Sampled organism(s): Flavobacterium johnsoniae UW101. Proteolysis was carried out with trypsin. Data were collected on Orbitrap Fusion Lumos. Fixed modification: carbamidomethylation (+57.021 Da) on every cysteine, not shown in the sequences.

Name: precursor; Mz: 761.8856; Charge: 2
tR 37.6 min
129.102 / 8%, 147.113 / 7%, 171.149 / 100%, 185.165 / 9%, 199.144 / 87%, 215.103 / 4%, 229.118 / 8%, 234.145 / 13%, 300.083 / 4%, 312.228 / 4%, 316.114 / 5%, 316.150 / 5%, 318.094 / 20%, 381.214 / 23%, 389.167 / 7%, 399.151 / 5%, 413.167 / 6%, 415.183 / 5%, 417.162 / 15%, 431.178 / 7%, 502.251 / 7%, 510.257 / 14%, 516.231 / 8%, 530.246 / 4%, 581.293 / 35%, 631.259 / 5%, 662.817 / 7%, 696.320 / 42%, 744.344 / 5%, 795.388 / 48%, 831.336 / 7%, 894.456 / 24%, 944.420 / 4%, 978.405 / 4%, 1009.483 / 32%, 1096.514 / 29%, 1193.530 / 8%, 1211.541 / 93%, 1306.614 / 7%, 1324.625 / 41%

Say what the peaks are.
147.113: y1; 234.145: y2; 381.214: y3; 510.257: y4; 581.293: y5; 696.320: y6; 795.388: y7; 894.456: y8; 1009.483: y9; 1096.514: y10; 1211.541: y11; 1324.625: y12; 662.817: y12(2+); 199.144: b2; 312.228: b3; 129.102: y1-18; 1193.530: y11-18; 1306.614: y12-18; 171.149: a2; 215.103: int. DV; 229.118: int. LN[Deamidated]; 300.083: int. N[Deamidated]SD-18; 316.114: int. DAE; 316.150: int. LN[Deamidated]S; 318.094: int. N[Deamidated]SD; 415.183: int. VDAE; 417.162: int. N[Deamidated]SDV; 431.178: int. LN[Deamidated]SD

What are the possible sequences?
VVLN[Deamidated]SDVVDAEFSK 99%

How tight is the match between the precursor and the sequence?
The m/z should be 761.8854 in theory, so the error is +0.3 ppm.

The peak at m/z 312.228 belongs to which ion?
What appears at m/z 312.228 is b3, namely the first 3 residues (VVL), charge 1+.